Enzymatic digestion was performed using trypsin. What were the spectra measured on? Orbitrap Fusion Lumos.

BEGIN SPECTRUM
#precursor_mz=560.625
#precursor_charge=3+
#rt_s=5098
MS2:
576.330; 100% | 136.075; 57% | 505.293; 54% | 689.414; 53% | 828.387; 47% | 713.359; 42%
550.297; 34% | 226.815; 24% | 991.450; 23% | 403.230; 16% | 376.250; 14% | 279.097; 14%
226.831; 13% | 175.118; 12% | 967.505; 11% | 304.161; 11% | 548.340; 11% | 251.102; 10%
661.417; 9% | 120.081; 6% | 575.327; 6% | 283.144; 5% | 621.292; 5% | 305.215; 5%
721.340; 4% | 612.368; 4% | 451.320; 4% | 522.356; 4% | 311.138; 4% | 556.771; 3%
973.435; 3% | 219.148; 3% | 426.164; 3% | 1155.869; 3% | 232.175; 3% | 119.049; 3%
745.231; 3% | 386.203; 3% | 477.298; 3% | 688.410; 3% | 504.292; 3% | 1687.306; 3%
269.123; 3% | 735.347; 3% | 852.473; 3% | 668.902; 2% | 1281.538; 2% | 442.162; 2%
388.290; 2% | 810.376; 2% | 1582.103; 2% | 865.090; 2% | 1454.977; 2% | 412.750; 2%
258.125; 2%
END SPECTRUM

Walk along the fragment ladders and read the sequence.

With a charge of 3+, the precursor at m/z 560.625 amounts to 1678.853 Da as a neutral molecule.

y series from the C-terminal end, starting value H2O + H+ (19.018):
y1 175.118: +156.100 = R
y2 304.161: +129.043 = E
y3 403.230: +99.069 = V
y4 550.297: +147.067 = F
y5 713.359: +163.062 = Y
y6 828.387: +115.028 = D
y7 991.450: +163.063 = Y
Gap between the last y ion and the whole peptide (MH+): 688.41 = an unresolved gap

b-ion series, N-terminus onward, starting at 1.007 (a proton):
b1 376.250: +375.243 = A with the terminal +304.21
b2 505.293: +129.043 = E
b3 576.330: +71.037 = A
b4 689.414: +113.084 = L/I
b5 852.473: +163.059 = Y
b6 967.505: +115.032 = D

This spectrum was matched to [+304.2071]-AEALYDYFVER, which has a computed mass of 1678.853 Da. The mass differences alone cannot distinguish L from I.

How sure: 99%
Ion assignments: 120.081 is Imm-F, 136.075 is Imm-Y, 175.118 is y1, 251.102 is internal YD-28, 279.097 is internal YD, 283.144 is internal YF-28, 304.161 is y2, 305.215 is intact tag, 311.138 is internal YF, 376.250 is b1, 386.203 is y3-17, 403.230 is y3, 426.164 is internal DYF, 442.162 is internal YDY, 477.298 is a2, 505.293 is b2, 548.340 is a3, 550.297 is y4, 576.330 is b3, 661.417 is a4, 689.414 is b4, 713.359 is y5, 810.376 is y6-18, 828.387 is y6, 852.473 is b5, 967.505 is b6, 973.435 is y7-18, 991.450 is y7